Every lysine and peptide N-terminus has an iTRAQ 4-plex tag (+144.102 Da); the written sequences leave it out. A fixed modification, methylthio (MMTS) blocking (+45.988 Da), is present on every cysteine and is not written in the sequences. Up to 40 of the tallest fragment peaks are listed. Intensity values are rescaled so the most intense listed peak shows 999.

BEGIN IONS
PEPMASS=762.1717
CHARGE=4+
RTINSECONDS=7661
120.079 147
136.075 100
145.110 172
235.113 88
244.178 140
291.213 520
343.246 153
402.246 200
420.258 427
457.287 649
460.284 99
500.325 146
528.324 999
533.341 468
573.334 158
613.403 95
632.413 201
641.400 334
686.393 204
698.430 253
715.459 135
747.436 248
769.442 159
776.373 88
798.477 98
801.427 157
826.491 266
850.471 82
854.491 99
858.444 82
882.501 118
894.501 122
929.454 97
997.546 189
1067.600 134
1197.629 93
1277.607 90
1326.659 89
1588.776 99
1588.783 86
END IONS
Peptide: VVNALGQPVDGKGAIDAEEFDVLEK 0.99
Mods: only the fixed ones; Calculated monoisotopic mass: 3044.6396 Da; Precursor error: +6.0 ppm; Backbone bonds with an ion: 14 of 24; Protein: ATP synthase subunit alpha (atpA, B5ER44); Location: 108-132; Taxon: Acidithiobacillus ferrooxidans; Stretches of unproven order: P8-I15, D16-E19
Fragment annotation: 120.079 = immonium F, 145.110 = tag ion, 244.178 = b1, 291.213 = y1, 343.246 = b2, 402.246 = y2-H2O, 420.258 = y2, 457.287 = b3, 528.324 = b4, 533.341 = y3, 632.413 = y4, 641.400 = b5, 698.430 = b6, 747.436 = y5, 826.491 = b7, 854.491 = b15^2+, 894.501 = y6

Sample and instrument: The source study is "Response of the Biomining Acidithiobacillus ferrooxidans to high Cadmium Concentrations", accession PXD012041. Source species: Acidithiobacillus ferrooxidans ATCC 53993. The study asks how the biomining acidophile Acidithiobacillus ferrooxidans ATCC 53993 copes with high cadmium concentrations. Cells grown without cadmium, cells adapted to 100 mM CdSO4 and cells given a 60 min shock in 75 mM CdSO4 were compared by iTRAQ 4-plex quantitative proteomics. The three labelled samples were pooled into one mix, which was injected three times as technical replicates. Recorded for this sample: strain: ATCC 53993; material: cells; itraq mix: control (114), adapted to 100 mM CdSO4 (115), 60 min shock in 75 mM CdSO4 (116). The protein sample was treated with trypsin for digestion. The mass spectrometer was TripleTOF 5600.